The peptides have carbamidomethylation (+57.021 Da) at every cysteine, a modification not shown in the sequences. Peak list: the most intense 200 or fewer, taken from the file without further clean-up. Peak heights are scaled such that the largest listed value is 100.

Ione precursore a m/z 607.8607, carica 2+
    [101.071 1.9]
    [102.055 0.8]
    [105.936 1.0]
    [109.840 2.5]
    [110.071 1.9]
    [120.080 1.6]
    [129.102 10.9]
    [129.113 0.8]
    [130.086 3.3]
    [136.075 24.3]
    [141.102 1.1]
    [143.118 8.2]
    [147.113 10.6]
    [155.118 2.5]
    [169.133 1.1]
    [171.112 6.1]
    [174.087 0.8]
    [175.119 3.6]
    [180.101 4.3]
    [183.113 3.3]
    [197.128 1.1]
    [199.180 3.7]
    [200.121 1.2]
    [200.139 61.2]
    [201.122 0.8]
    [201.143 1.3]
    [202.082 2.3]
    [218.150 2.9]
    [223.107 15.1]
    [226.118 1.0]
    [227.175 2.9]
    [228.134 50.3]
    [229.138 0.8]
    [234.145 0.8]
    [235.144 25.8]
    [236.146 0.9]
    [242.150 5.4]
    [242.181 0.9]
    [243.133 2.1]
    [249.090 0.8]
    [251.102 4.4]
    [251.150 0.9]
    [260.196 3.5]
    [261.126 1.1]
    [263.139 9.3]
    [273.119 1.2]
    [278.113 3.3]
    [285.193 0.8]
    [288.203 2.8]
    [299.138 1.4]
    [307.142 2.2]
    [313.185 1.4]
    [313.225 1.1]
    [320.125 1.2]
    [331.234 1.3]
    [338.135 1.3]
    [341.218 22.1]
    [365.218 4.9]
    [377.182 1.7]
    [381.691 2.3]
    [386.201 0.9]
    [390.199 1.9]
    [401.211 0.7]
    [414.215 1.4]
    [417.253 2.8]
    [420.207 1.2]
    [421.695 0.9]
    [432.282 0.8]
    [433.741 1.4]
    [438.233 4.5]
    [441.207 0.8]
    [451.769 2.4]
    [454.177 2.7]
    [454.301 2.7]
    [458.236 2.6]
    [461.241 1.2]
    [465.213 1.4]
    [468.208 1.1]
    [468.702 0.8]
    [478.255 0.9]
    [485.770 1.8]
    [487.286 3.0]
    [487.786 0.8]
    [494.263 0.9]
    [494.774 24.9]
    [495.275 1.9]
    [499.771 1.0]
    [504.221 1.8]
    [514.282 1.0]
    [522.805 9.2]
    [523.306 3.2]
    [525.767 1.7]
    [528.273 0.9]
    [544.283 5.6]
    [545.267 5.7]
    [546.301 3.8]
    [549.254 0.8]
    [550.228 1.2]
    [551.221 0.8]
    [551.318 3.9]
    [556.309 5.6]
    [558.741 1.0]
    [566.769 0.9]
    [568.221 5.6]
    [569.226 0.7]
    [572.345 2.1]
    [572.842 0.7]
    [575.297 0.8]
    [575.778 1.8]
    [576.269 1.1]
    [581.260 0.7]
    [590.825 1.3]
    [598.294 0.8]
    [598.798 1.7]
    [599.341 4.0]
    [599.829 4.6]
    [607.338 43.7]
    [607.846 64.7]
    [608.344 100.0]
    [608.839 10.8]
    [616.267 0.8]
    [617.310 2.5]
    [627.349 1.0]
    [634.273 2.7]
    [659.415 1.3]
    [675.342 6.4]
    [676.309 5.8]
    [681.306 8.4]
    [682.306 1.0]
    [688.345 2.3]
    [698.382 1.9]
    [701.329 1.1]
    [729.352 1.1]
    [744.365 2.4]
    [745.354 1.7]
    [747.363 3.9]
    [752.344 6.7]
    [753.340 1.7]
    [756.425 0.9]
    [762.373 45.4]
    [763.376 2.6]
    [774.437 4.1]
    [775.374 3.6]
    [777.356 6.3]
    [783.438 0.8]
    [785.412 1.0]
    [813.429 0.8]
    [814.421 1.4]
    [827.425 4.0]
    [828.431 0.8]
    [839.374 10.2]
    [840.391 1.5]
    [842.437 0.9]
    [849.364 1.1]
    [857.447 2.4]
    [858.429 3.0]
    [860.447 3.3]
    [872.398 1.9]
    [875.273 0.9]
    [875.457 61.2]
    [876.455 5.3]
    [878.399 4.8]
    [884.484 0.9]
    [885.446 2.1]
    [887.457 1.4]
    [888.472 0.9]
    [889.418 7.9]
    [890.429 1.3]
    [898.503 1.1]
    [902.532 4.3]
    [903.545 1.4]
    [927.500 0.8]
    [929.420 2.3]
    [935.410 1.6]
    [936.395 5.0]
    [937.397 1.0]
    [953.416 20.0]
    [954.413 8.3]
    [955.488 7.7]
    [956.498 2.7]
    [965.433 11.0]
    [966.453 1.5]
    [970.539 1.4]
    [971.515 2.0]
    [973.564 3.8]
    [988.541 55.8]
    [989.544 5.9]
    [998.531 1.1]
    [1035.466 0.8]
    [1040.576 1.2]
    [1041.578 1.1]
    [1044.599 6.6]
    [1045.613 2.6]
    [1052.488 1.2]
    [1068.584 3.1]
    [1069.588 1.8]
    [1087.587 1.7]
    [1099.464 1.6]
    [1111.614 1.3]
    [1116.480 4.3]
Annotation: 147.113 [y1+ +K]; 260.196 [y2+ +I]; 331.234 [y3+ +A]; 432.282 [y4+ +T]; 659.415 [y6+ +NI]; 774.437 [y7+ +D]; 902.532 [y8+ +K]; 451.769 [y8++]; 973.564 [y9+ +A]; 487.286 [y9++]; 1044.599 [y10+ +A]; 522.805 [y10++]; 572.345 [y11++ +V]; 171.112 [b2+ +AV]; 242.150 [b3+ +A]; 313.185 [b4+ +A]; 556.309 [b6+ +KD]; 783.438 [b8+ +NI]; 884.484 [b9+ +T]; 129.102 [y1-H2O+]; 130.086 [y1-NH3+]; 313.225 [y3-H2O+]; 756.425 [y7-H2O+]; 433.741 [b9-H2O++]; 143.118 [a2+]; 285.193 [a4+]; 599.341 [parent-NH3++]; 487.786 [y9++ 13C]; 523.306 [y10++ 13C]; 572.842 [y11++ 13C]
Leading candidate: AVAAKDNITAIK (highly likely, 90%)
Modifications: none
Chemical formula: C53H95N15O17
Mass error: +3.1 ppm
Cleavages seen: 10 of 11
Neutral mass: 1213.707 Da
Order not fixed by the main ion series: N7-I8
Probable co-eluting peptide: VYNSALNM(+15.99)CK (2+), giving 263.139 [b2+]; 307.142 [y2+]; 377.182 [b3+]; 454.177 [y3+]; 568.221 [y4+]; 681.306 [y5+]; 752.344 [y6+]; 762.373 [b7+]; 839.374 [y7+]; 953.416 [y8+]; 1116.480 [y9+]

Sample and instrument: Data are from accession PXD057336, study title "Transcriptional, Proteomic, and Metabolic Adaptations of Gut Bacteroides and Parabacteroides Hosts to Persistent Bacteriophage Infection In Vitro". Proteins were cut into peptides with trypsin. Instrument = Orbitrap Exploris 480; fragmentation = HCD.